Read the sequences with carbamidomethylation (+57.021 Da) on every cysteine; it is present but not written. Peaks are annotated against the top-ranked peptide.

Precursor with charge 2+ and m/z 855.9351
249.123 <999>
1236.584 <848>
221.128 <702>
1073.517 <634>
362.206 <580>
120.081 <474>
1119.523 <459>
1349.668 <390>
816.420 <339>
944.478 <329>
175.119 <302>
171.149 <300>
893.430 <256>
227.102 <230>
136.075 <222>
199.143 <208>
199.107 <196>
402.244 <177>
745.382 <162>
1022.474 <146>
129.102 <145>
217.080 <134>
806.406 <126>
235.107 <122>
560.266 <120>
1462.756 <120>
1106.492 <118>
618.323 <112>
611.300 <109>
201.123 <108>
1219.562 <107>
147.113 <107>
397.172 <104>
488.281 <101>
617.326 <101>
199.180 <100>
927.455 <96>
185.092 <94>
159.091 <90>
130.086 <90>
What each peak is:
ion	m/z
y1	175.119
y4	488.281
y5	617.326
y6	745.382
y7	816.420
y8	944.478
y9	1073.517
y10	1236.584
y11	1349.668
y12	1462.756
b2	249.123
b3	362.206
y8-NH3	927.455
y10-NH3	1219.562
a2	221.128
imm(F)	120.081
imm(Y)	136.075
Call: TFLLYEQAQEEIAR
Chance of being right: 99%
Not ruled out: none found
Modifications: none
Calculated monoisotopic mass: 1709.8625 Da
Matched intensity: 64%
Source protein: Testis-specific gene 10 protein (Tsga10, Q6NY15)
Protein positions: 64-77
Species: Mus musculus
Measured neutral mass: 1709.856 Da
Stretches of unproven order: T1-F2, E11-A13

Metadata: Sample origin: Mus musculus. Lysis in urea/thiourea/SDS buffer, DTT reduction, IAM alkylation, trypsin digestion; high-pH reversed-phase fractionation into five fractions; Ultimate 3000 nanoLC with Q Exactive HF data-dependent MS/MS. Experimental condition: material: male germ cells; time: round spermatids; fraction: fraction 1. The protein sample was treated with trypsin for digestion. Spectra were acquired by HCD fragmentation; the instrument was Q Exactive HF.